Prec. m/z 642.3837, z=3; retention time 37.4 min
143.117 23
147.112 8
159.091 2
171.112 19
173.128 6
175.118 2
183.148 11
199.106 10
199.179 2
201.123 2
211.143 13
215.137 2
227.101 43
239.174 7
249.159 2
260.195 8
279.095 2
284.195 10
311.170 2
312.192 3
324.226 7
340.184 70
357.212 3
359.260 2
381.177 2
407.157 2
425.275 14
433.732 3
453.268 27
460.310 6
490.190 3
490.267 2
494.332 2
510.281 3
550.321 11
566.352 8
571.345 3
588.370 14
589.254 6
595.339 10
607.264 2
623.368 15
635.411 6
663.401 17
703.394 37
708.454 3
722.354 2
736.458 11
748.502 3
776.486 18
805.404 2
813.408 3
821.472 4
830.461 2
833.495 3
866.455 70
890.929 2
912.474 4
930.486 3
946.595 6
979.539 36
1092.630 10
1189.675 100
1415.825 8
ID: GLLPELLPLLYDQTVIK
Reliability: 0.99
Competing matches: none found
Mods: none
Monoisotopic mass: 1924.1285 Da
Share of listed intensity explained: 83%
Backbone bonds with an ion: 13 of 16
Measured neutral mass: 1924.129 Da
Peak identities:
143.117 23 a2
147.112 8 y1
159.091 2 ?
171.112 19 b2
173.128 6 internal-TV-CO
175.118 2 ?
183.148 11 internal-LP-CO
199.106 10 internal-PE-CO
199.179 2 ?
201.123 2 internal-TV
211.143 13 internal-LP
215.137 2 ?
227.101 43 internal-PE
239.174 7 ?
249.159 2 ?
260.195 8 y2
279.095 2 internal-YD
284.195 10 b3
311.170 2 ?
312.192 3 ?
324.226 7 internal-LLP
340.184 70 internal-LPE
357.212 3 ?
359.260 2 y3
381.177 2 ?
407.157 2 ?
425.275 14 ?
433.732 3 y7++
453.268 27 internal-LLPE
460.310 6 y4
490.190 3 ?
490.267 2 y8++
494.332 2 ?
510.281 3 ?
550.321 11 internal-PELLP
566.352 8 ?
571.345 3 y5-NH3
588.370 14 y5
589.254 6 ?
595.339 10 y10++
607.264 2 ?
623.368 15 b6
635.411 6 ?
663.401 17 internal-PELLPL
703.394 37 y6
708.454 3 ?
722.354 2 ?
736.458 11 b7
748.502 3 ?
776.486 18 ?
805.404 2 ?
813.408 3 ?
821.472 4 y14++
830.461 2 ?
833.495 3 ?
866.455 70 y7
890.929 2 ?
912.474 4 ?
930.486 3 ?
946.595 6 b9
979.539 36 y8
1092.630 10 y9
1189.675 100 y10
1415.825 8 ?

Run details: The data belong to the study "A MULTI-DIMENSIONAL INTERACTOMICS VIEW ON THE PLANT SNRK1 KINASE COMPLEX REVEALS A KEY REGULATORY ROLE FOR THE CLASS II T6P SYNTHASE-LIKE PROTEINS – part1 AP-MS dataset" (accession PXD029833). Sample organism: Arabidopsis thaliana. Proteins were proteolysed with trypsin.